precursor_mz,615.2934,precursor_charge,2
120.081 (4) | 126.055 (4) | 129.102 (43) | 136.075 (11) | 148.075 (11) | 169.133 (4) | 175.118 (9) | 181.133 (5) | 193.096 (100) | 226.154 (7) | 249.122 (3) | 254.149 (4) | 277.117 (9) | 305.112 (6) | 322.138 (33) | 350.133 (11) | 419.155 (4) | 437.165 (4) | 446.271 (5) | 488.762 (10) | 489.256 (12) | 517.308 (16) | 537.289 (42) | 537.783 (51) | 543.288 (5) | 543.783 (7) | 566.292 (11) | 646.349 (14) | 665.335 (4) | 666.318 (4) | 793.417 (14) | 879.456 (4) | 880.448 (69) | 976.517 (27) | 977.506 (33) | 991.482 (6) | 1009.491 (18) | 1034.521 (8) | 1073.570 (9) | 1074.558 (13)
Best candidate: (cam)-YESFEASIAR - 0.85
PTMs: carbamidomethylation on the N-terminus; Formula: C54H80N14O19; Bond coverage: 7 of 9; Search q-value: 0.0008; Organism: Dictyostelium discoideum; Precursor neutral mass: 1228.572 Da; Order not fixed by the main ion series: S7-A9
Assignments: immonium F at 120.081; immonium Y at 136.075; y1 at 175.118; a1 at 193.096; internal FE-28 at 249.122; internal FE at 277.117; a2 at 322.138; b2 at 350.133; b3-18 at 419.155; b3 at 437.165; y4 at 446.271; y5 at 517.308; y6 at 646.349; y7 at 793.417; y8 at 880.448; y9-18 at 991.482; y9 at 1009.491

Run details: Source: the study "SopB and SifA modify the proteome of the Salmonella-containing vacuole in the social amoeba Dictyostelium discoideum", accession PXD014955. The study's record names Dictyostelium discoideum and Salmonella enterica subsp. enterica serovar Typhimurium str. 14028S. Sample details: fraction: gel slice 7. Enzyme used for proteolysis: trypsin. Precursors were fragmented using HCD; instrument: Q Exactive.